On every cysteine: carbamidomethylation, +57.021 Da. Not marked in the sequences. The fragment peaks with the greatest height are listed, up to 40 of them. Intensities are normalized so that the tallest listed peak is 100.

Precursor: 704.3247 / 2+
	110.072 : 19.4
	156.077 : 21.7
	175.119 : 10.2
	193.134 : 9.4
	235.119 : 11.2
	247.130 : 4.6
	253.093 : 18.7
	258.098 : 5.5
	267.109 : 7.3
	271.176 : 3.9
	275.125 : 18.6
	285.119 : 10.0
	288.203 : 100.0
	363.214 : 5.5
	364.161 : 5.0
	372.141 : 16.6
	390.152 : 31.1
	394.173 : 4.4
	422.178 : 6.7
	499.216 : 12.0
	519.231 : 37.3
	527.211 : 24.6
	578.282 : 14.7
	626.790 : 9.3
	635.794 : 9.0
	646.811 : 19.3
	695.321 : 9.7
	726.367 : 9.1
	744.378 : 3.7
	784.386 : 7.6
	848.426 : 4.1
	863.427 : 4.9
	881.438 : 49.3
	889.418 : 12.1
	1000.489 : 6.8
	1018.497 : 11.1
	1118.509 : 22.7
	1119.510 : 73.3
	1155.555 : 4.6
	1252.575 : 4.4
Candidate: DHHHPHKPHEH, probability 0.99
Mods: none
Formula: C61H82N24O16
Calculated mass: 1406.6341 Da
Precursor error: +0.6 ppm
Explained intensity: 63%
Backbone bonds with an ion: 9 of 10
Organism: Homo sapiens
Precursor neutral mass: 1406.635 Da
Order taken from the database: H6-K7
Identified fragments:
  156.08 y1
  285.12 y2
  422.18 y3
  519.23 y4
  784.39 y6
  881.44 y7
  1018.50 y8
  1155.56 y9
  578.28 y9 2+
  646.81 y10 2+
  253.09 b2
  390.15 b3
  527.21 b4
  889.42 b7
  1252.58 b10
  626.79 b10 2+
  267.11 y2-H2O
  863.43 y7-H2O
  1000.49 y8-H2O
  372.14 b3-H2O
  499.22 a4
  695.32 parent-H2O 2+
  235.12 internal HP
  247.13 internal HH-CO
  275.13 internal HH
  363.21 internal PHK
  364.16 internal PHE
  726.37 internal PHKPHE
  110.07 immonium H

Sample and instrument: Origin (species): Homo sapiens. Plasma diluted, SDC reduction/alkylation, trypsin/LysC digestion, StageTip cleanup on automated platform; EASY-nLC 1000, 40 cm C18 column, 45 min gradient, Q Exactive HF, positive mode, top15 DDA. Sample conditions: material: blood plasma. Fragmentation used: HCD.